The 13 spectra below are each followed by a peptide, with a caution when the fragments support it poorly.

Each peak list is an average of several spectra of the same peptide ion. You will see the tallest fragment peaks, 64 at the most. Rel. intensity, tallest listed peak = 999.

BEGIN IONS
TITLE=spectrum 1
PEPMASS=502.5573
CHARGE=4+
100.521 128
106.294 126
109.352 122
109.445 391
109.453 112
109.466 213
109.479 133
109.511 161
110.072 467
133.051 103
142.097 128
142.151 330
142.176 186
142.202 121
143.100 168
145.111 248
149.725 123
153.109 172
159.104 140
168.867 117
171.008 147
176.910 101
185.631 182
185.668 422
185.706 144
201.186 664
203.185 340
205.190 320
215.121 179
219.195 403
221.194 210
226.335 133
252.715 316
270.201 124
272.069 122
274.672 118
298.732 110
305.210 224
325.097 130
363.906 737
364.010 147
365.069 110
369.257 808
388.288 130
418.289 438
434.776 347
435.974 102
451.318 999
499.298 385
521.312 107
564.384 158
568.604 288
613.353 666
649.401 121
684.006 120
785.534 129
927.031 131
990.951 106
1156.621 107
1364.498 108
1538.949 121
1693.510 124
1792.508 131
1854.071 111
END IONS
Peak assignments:
451.318,y1
369.257,b1^2+
434.776,b2^2+
499.298,b3^2+
613.353,b5^2+
305.210,cleaved tag
Sequence: [iTRAQ8plex]-K[iTRAQ8plex]MELDAFLK[iTRAQ8plex] 0.99

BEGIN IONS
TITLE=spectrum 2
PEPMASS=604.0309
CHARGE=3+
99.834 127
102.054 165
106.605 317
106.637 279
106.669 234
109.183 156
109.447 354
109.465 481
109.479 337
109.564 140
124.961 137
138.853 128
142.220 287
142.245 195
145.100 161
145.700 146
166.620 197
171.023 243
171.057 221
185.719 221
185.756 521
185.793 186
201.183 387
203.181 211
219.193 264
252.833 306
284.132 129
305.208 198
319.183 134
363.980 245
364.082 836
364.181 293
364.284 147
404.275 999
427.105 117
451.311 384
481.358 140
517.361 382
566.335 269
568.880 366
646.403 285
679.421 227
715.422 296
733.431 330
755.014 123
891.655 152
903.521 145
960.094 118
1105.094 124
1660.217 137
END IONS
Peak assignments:
451.311,y1
566.335,y2
679.421,y3
404.275,b1
517.361,b2
646.403,b3
733.431,b4
903.521,b6
715.422,b4-H2O
102.054,immonium E
305.208,cleaved tag
Sequence: [iTRAQ8plex]-VIESLGEVLDK[iTRAQ8plex] 0.99

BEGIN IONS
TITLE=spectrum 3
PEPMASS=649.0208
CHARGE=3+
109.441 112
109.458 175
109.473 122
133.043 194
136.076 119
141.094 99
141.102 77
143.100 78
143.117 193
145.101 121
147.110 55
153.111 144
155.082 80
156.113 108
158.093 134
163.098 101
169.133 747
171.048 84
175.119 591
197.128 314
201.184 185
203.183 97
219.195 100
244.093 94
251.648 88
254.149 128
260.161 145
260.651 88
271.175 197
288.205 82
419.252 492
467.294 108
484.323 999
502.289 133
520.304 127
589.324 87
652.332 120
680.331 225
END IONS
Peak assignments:
175.119,y1
288.205,y2
484.323,y4
419.252,b1
520.304,b2
680.331,b3
158.093,y1-NH3
271.175,y2-NH3
467.294,y4-NH3
502.289,b2-H2O
652.332,a3
169.133,int. PV-CO
197.128,int. PV
244.093,int. QD
254.149,int. PVG
133.043,immonium C(cam)
Sequence: [iTRAQ8plex]-NTC[Carbamidomethyl]PVGIATQDPVLR 0.90

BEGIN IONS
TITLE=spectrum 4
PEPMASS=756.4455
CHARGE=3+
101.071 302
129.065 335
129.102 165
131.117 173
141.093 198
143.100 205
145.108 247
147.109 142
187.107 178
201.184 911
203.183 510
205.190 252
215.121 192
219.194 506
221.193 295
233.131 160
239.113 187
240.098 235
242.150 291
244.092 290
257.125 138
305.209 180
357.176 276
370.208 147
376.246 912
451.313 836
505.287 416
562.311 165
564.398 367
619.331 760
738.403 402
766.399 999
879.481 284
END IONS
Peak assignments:
451.313,y1
564.398,y2
376.246,b1
505.287,b2
562.311,b3
619.331,b4
766.399,b5
879.481,b6
738.403,a5
129.065,int. GA
242.150,int. LQ
244.092,int. EGG
257.125,int. QQ
357.176,int. LGAD
370.208,int. LQQ
101.071,immonium Q
305.209,cleaved tag
Sequence: [iTRAQ8plex]-AEGGFLGADVILQQLK[iTRAQ8plex] 0.99

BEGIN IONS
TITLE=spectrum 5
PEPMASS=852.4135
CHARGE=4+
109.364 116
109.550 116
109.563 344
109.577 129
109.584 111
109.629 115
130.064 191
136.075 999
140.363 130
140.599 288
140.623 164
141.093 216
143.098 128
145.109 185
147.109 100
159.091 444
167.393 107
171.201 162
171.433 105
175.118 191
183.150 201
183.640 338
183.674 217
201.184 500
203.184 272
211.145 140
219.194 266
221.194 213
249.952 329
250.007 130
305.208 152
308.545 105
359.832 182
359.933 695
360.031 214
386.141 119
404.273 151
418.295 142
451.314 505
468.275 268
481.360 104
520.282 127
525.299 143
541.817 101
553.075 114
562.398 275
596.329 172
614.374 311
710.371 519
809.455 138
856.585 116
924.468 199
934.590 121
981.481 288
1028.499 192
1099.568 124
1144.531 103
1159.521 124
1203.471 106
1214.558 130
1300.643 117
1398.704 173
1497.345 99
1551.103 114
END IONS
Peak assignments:
451.314,y1
614.374,y2
468.275,b1
525.299,b2
596.329,b3
710.371,b4
809.455,b5
924.468,b6
981.481,b7
1144.531,b8
1214.558,b9-NH3
136.075,immonium Y
159.091,immonium W
305.208,cleaved tag
Sequence: [iTRAQ8plex]-YGANVDGYSPIYNENEWSASGDVYK[iTRAQ8plex] 0.90

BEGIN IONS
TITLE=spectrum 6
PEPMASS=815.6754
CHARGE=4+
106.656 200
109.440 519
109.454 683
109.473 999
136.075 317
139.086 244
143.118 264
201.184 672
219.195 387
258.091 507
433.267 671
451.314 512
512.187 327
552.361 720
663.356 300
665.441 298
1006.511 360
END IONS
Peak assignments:
451.314,y1
552.361,y2
665.441,y3
433.267,b1
663.356,b3
Sequence: [iTRAQ8plex]-QETVEDVPC[Carbamidomethyl]GNTVAMVGLDQFITK[iTRAQ8plex] 0.90

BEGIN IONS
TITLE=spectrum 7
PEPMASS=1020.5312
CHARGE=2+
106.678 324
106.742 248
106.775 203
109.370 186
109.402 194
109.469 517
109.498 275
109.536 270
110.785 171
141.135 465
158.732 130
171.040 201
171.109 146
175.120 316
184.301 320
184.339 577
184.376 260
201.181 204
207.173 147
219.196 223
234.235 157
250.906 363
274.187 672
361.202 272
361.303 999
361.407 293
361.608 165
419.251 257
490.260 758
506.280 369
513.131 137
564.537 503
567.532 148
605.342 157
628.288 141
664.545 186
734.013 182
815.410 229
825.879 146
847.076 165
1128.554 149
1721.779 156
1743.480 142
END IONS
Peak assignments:
175.120,y1
274.187,y2
490.260,y4
815.410,y7
419.251,b1
506.280,b2
605.342,b3
Sequence: [iTRAQ8plex]-NSVATGEVYPLDSEVR 0.90

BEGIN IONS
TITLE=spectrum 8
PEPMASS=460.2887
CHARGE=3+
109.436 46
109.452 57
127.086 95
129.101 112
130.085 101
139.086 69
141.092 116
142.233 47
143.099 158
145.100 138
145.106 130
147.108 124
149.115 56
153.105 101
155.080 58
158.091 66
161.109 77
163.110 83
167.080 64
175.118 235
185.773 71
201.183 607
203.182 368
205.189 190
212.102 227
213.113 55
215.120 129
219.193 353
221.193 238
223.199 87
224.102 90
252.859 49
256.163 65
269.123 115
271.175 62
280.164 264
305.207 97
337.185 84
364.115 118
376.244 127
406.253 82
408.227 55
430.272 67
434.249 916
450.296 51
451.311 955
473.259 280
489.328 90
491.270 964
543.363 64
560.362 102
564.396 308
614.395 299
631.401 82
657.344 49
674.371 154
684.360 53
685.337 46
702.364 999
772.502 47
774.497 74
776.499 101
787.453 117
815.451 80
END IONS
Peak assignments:
451.311,y1
564.396,y2
434.249,b1
491.270,b2
702.364,b4
815.451,b5
774.497,y4-NH3
473.259,b2-H2O
685.337,b4-NH3
406.253,a1
674.371,a4
787.453,a5
127.086,int. GP-CO
155.080,int. GP
212.102,int. PN
269.123,int. GPN
305.207,cleaved tag
Sequence: [iTRAQ8plex]-EGPNLLK[iTRAQ8plex] 0.99

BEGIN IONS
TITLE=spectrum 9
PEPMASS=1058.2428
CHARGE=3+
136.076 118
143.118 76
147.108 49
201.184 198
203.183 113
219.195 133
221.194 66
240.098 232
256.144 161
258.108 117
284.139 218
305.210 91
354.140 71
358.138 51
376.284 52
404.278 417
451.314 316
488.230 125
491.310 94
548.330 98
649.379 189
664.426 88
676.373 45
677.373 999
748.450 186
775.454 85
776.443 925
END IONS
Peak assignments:
451.314,y1
664.426,y3
404.278,b1
491.310,b2
548.330,b3
677.373,b4
776.443,b5
775.454,y4-NH3
376.284,a1
649.379,a4
748.450,a5
240.098,int. EQ-H2O
256.144,int. PW-CO
258.108,int. EQ
284.139,int. PW
488.230,int. PWFG
136.076,immonium Y
305.210,cleaved tag
Sequence: [iTRAQ8plex]-VSGEVPWFGIEQEYTLLQQNVK[iTRAQ8plex] 0.90

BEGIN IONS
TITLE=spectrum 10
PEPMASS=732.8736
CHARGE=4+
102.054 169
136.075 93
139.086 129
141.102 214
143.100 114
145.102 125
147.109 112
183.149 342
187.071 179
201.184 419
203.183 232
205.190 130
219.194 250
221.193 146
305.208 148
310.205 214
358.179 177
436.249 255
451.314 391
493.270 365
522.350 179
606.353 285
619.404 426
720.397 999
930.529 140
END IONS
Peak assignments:
451.314,y1
522.350,y2
619.404,y3
310.205,y3^2+
436.249,b1
493.270,b2
606.353,b3
720.397,b4
930.529,b6
187.071,int. GE
358.179,int. PIM[Oxidation]
102.054,immonium E
305.208,cleaved tag
Sequence: [iTRAQ8plex]-MGINPIM[Oxidation]MSAGELESGNAGEPAK[iTRAQ8plex] 0.45 or [iTRAQ8plex]-MGINPIMM[Oxidation]SAGELESGNAGEPAK[iTRAQ8plex] 0.40
These differ only in where the modification sits.

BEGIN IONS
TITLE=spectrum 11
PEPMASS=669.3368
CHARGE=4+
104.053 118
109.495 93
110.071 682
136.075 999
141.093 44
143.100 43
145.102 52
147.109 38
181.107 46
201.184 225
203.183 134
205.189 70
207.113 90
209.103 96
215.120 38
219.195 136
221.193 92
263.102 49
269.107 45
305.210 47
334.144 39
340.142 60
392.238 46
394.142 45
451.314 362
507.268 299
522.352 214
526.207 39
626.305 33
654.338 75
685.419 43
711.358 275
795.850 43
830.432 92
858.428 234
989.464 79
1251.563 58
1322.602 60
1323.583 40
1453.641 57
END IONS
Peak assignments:
451.314,y1
522.352,y2
685.419,y3
392.238,b1
507.268,b2
654.338,b3
711.358,b4
858.428,b5
989.464,b6
1251.563,b8
1322.602,b9
1453.641,b10
795.850,b11^2+
830.432,a5
181.107,int. HA-CO
209.103,int. HA
263.102,int. DF
269.107,int. MH
334.144,int. FDA
340.142,int. AMH
394.142,int. MFD
104.053,immonium M
110.071,immonium H
136.075,immonium Y
305.210,cleaved tag
1323.583,b9 isotope
Sequence: [iTRAQ8plex]-SDFGFMFDAMHAVTGAYAK[iTRAQ8plex] 0.99

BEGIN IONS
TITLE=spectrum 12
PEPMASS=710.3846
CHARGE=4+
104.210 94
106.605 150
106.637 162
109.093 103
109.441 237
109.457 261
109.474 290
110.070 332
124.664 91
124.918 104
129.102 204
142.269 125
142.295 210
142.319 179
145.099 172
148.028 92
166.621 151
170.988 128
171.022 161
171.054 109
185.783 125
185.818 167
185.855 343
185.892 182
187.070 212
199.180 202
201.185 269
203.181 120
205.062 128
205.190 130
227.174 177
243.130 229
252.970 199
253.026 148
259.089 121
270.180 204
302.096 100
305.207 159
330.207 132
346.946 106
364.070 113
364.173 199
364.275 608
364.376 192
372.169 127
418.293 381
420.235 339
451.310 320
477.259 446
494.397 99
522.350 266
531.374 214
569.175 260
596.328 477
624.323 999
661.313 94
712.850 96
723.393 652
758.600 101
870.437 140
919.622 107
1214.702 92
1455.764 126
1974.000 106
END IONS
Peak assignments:
451.310,y1
522.350,y2
330.207,y3^2+
420.235,b1
477.259,b2
624.323,b3
723.393,b4
870.437,b5
596.328,a3
270.180,int. GVL
372.169,int. LEE
110.070,immonium H
305.207,cleaved tag
Sequence: [iTRAQ8plex]-DGFVM[Oxidation]GEGAGVLLLEELEHAK[iTRAQ8plex] 0.90

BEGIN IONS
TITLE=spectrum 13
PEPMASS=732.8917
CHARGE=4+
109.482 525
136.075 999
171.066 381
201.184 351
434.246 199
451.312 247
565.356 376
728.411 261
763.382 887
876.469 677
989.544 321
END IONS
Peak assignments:
451.312,y1
565.356,y3
728.411,y4
434.246,b1
763.382,b4
876.469,b5
989.544,b6
136.075,immonium Y
Sequence: [iTRAQ8plex]-ENTNIIIDTFTSLGYDVYGGK[iTRAQ8plex] 0.90

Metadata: Taxon: Arabidopsis thaliana. MS/MS fragmentation: HCD.